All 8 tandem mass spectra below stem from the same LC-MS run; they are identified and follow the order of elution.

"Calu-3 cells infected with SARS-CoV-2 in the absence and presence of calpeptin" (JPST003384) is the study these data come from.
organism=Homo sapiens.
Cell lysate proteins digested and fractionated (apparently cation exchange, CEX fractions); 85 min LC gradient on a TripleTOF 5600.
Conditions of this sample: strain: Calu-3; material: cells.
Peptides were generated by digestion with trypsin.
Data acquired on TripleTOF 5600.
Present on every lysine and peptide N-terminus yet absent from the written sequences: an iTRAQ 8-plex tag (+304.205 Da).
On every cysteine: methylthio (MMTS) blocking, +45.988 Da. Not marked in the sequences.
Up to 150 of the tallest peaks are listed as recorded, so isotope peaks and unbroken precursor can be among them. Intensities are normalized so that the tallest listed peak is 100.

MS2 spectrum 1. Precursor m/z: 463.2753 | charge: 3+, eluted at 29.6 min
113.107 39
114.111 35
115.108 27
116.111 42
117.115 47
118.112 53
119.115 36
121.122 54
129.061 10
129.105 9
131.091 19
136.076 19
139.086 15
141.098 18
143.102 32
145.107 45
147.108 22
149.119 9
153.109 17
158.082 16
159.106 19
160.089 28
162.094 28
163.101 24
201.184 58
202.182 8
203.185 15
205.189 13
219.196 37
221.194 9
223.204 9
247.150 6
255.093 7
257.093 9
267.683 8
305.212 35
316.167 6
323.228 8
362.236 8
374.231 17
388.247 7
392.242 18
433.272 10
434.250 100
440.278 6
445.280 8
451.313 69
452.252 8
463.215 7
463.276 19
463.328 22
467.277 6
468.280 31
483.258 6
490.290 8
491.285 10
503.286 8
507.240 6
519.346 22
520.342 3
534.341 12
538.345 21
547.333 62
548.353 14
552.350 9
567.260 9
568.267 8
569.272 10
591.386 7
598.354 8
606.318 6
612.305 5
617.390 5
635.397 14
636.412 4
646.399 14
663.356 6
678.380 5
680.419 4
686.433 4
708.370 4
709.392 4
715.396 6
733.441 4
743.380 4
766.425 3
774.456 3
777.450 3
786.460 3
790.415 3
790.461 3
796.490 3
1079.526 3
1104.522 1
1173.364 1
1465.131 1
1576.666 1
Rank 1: EIVSGM[Oxidation]K, secure, 99%
Share of listed intensity explained: 41%
Protein's organism: Homo sapiens
Residues whose order the peaks leave open: none
Labelled peaks:
  434.250 b1
  451.313 y1
  547.333 b2
  121.122 tag reporter
  118.112 tag reporter
  117.115 tag reporter
  116.111 tag reporter
  113.107 tag reporter
  119.115 tag reporter
  305.212 tag ion
  114.111 tag reporter
  115.108 tag reporter
  519.346 a2
  646.399 b3
  598.354 y2
  733.441 b4
  790.461 b5

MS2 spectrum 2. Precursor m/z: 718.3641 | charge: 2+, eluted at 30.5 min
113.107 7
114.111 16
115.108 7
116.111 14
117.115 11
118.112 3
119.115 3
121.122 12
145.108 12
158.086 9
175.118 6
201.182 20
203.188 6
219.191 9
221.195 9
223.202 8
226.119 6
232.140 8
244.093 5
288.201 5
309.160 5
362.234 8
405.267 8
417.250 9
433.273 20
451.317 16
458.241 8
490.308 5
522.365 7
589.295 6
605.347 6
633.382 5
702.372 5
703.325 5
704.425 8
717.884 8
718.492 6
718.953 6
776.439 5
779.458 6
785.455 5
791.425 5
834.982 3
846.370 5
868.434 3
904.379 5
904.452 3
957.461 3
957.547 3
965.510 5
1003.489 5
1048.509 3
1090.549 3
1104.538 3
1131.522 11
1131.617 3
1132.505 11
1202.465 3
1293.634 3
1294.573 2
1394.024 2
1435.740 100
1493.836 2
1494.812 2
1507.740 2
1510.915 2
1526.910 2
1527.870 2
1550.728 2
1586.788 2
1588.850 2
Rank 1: GAVAEDGDELR, probable, 90%
Share of listed intensity explained: 44%
Protein's organism: Homo sapiens
Residues whose order the peaks leave open: V3-D6
Labelled peaks:
  1435.740 prec
  433.273 b2
  114.111 tag reporter
  116.111 tag reporter
  121.122 tag reporter
  117.115 tag reporter
  417.250 y3
  362.234 b1
  115.108 tag reporter
  113.107 tag reporter
  589.295 y5
  175.118 y1
  288.201 y2
  1003.489 y9
  119.115 tag reporter
  904.452 b7
  118.112 tag reporter

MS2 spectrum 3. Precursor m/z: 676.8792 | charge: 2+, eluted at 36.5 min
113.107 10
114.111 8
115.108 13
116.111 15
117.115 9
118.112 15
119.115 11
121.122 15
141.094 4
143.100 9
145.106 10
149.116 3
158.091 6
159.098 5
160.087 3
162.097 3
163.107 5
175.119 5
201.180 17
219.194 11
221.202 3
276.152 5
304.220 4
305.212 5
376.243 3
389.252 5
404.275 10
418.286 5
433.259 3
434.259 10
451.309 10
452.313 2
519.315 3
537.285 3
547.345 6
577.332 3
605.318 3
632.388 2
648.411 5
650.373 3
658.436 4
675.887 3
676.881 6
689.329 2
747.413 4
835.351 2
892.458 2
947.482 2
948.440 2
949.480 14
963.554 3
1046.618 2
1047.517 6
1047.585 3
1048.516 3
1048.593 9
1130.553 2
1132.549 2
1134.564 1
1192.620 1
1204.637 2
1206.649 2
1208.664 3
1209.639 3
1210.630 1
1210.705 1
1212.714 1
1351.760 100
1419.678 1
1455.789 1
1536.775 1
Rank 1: VGNQIFQSR, secure, 99%
Share of listed intensity explained: 35%
Protein's organism: Homo sapiens
Residues whose order the peaks leave open: N3-Q4, Q7-S8
Labelled peaks:
  118.112 tag reporter
  116.111 tag reporter
  121.122 tag reporter
  949.480 y8
  115.108 tag reporter
  119.115 tag reporter
  404.275 b1
  113.107 tag reporter
  117.115 tag reporter
  114.111 tag reporter
  676.881 prec^2+
  158.091 y1-17
  547.345 a3
  305.212 tag ion
  175.119 y1
  537.285 y4
  650.373 y5
  963.554 b6
  892.458 y7

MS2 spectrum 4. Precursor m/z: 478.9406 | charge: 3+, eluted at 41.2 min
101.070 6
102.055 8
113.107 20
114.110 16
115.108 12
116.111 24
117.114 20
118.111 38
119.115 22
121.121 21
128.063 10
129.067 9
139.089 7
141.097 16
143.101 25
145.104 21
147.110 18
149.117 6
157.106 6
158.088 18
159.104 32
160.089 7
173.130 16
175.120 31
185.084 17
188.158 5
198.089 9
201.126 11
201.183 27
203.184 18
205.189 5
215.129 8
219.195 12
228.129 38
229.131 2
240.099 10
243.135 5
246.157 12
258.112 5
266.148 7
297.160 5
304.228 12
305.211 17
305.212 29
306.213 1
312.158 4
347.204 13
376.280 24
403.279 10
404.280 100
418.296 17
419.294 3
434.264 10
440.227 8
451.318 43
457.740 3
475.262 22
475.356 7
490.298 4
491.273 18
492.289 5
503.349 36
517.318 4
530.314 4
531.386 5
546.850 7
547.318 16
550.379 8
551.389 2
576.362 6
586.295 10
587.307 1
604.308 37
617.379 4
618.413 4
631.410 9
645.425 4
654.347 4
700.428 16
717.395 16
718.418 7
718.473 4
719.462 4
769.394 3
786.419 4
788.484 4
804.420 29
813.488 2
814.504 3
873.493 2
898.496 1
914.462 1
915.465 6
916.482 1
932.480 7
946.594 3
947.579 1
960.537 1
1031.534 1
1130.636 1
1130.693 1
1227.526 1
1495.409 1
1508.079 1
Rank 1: VVQSLEQTAR, probable, 90%
Share of listed intensity explained: 49%
Protein's organism: Homo sapiens
Residues whose order the peaks leave open: none
Labelled peaks:
  404.280 b1
  118.111 tag reporter
  604.308 y5
  503.349 b2
  175.120 y1
  305.212 tag ion
  804.420 y7
  376.280 a1
  116.111 tag reporter
  119.115 tag reporter
  475.262 y4
  121.121 tag reporter
  113.107 tag reporter
  117.114 tag reporter
  114.110 tag reporter
  717.395 y6
  700.428 b4-18
  347.204 y3
  246.157 y2
  115.108 tag reporter
  586.295 y5-18
  631.410 b3
  102.055 imm(E)
  475.356 a2
  932.480 y8
  101.070 imm(Q)
  915.465 y8-17
  786.419 y7-18
  814.504 b5-17
  457.740 y8-18^2+
  914.462 y8-18
  1031.534 y9
  306.213 tag ion M+1

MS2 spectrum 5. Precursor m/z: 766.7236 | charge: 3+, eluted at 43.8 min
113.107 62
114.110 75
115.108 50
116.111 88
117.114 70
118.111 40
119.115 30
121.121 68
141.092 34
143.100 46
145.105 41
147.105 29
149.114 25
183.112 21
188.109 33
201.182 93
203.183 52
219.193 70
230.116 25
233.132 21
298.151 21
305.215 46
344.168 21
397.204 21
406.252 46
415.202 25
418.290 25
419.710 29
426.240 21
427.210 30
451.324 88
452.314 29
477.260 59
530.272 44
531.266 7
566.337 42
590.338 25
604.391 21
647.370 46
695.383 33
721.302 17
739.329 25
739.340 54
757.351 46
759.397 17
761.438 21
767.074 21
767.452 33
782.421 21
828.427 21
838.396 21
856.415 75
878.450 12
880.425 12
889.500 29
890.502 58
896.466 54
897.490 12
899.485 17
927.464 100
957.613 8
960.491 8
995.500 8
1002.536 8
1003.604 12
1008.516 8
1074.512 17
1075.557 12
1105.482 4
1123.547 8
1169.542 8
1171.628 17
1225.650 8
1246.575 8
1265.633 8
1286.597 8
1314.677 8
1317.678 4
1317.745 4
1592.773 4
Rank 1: TCTTVAFTQVNSEDK, secure, 99%
Share of listed intensity explained: 45%
Protein's organism: Homo sapiens
Residues whose order the peaks leave open: C2-T4, T8-V10
Labelled peaks:
  927.464 b6
  451.324 y1
  116.111 tag reporter
  114.110 tag reporter
  856.415 b5
  117.114 tag reporter
  121.121 tag reporter
  113.107 tag reporter
  739.340 b4-18
  896.466 y5
  115.108 tag reporter
  406.252 b1
  757.351 b4
  566.337 y2
  118.111 tag reporter
  695.383 y3
  119.115 tag reporter
  782.421 y4
  838.396 b5-18
  828.427 a5
  1074.512 b7
  878.450 y5-18
  1286.597 b9-17

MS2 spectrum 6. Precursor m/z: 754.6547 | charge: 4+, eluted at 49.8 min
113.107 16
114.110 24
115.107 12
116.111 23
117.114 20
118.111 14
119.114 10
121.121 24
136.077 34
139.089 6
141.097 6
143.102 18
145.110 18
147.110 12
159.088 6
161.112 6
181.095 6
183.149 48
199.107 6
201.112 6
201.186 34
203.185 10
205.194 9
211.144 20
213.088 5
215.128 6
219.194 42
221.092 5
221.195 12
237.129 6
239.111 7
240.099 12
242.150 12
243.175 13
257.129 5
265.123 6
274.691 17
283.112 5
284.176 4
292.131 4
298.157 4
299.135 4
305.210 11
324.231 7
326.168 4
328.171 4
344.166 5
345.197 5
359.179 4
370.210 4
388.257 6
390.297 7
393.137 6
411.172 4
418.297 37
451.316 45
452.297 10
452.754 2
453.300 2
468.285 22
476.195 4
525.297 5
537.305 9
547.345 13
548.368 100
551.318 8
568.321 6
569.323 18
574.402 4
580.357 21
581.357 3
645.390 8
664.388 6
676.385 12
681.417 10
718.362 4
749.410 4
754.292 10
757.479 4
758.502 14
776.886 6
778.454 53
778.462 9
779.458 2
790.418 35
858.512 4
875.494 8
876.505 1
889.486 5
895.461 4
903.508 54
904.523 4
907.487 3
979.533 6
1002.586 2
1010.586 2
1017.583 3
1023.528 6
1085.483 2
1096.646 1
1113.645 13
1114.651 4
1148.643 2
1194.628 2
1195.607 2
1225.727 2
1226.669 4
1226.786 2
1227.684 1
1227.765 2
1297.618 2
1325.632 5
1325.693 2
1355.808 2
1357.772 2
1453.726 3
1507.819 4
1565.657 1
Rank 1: YTPTQQGNMQVLVTYGGDPIPK, probable, 90%
Share of listed intensity explained: 35%
Protein's organism: Homo sapiens
Residues whose order the peaks leave open: P3-Q6, G7-N8, V11-D18, P19-I20
Labelled peaks:
  548.368 y2
  451.316 y1
  136.077 imm(Y)
  114.110 tag reporter
  121.121 tag reporter
  116.111 tag reporter
  468.285 b1
  117.114 tag reporter
  569.323 b2
  274.691 y2^2+
  113.107 tag reporter
  118.111 tag reporter
  758.502 y4
  115.107 tag reporter
  305.210 tag ion
  119.114 tag reporter
  551.318 b2-18
  393.137 internal-YGGD
  1023.528 b6
  1325.632 b9
  749.410 b4-18
  326.168 internal-DPI
  1453.726 b10
  1194.628 b8

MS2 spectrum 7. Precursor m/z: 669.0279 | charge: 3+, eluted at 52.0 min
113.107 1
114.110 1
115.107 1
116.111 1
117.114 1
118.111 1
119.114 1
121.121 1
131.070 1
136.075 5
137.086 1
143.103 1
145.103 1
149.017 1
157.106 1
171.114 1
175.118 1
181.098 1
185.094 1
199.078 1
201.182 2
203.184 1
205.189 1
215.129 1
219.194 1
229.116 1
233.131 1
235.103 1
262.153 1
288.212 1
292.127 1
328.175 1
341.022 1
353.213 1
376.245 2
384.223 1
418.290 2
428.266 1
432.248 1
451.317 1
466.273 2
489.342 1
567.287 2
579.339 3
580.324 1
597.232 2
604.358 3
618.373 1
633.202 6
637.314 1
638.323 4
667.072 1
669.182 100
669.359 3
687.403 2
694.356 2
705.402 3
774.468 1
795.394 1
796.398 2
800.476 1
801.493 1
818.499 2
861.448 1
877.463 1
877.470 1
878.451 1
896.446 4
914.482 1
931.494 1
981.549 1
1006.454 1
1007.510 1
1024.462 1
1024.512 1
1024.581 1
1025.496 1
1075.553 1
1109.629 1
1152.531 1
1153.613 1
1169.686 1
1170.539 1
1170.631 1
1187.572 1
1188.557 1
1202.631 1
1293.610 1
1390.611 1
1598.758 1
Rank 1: AIDTIYQTTDFSGIR, probable, 90%
Share of listed intensity explained: 22%
Protein's organism: Homo sapiens
Residues whose order the peaks leave open: D10-F11, S12-I14
Labelled peaks:
  136.075 imm(Y)
  896.446 y8
  705.402 b4
  604.358 b3
  818.499 b5
  376.245 b1
  687.403 b4-18
  694.356 y6
  489.342 b2
  292.127 internal-FSG
  795.394 y7
  800.476 b5-18
  116.111 tag reporter
  1187.572 y10
  118.111 tag reporter
  432.248 y4
  175.118 y1
  121.121 tag reporter
  113.107 tag reporter
  981.549 b6
  114.110 tag reporter
  115.107 tag reporter
  119.114 tag reporter
  1024.512 y9
  878.451 y8-18
  1109.629 b7
  117.114 tag reporter
  1170.539 y10-17

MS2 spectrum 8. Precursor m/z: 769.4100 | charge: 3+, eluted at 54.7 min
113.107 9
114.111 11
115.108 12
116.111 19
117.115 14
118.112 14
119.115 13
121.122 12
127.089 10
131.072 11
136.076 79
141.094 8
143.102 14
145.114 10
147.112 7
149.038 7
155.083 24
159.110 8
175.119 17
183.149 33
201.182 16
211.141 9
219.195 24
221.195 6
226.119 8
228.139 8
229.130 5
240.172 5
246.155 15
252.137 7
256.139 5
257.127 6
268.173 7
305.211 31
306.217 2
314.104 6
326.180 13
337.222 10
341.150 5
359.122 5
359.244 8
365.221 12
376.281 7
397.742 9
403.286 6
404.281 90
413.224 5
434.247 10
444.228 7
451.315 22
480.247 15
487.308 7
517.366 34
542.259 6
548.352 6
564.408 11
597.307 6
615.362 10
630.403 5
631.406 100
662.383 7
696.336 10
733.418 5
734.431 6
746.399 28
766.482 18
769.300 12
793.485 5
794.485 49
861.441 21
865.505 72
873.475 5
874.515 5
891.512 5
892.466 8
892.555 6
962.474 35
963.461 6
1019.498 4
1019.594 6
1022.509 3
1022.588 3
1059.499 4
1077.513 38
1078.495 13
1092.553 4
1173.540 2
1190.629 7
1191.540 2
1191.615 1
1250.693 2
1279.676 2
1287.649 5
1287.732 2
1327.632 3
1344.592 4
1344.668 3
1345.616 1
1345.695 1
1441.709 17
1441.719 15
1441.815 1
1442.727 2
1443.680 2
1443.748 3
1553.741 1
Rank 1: VLNYAPGPLDTDMQQLAR, secure, 99%
Share of listed intensity explained: 66%
Protein's organism: Homo sapiens
Residues whose order the peaks leave open: P8-L9
Labelled peaks:
  631.406 b3
  404.281 b1
  136.076 imm(Y)
  865.505 b5
  794.485 b4
  1077.513 y9
  962.474 y8
  517.366 b2
  305.211 tag ion
  746.399 y6
  155.083 internal-PG
  861.441 y7
  116.111 tag reporter
  766.482 a4
  1441.709 y13
  175.119 y1
  480.247 internal-PGPLD
  246.155 y2
  118.112 tag reporter
  117.115 tag reporter
  119.115 tag reporter
  365.221 internal-PGPL
  121.122 tag reporter
  115.108 tag reporter
  114.111 tag reporter
  615.362 y5
  127.089 internal-PG-28
  113.107 tag reporter
  226.119 internal-APG
  359.244 y3
  252.137 internal-PGP
  376.281 a1
  487.308 y4
  257.127 internal-QQ
  1019.594 b7
  229.130 y2-17
  1287.649 y11
  1059.499 y9-18
  1344.668 y12
  1327.632 y12-17
  306.217 tag ion M+1
  1173.540 y10-17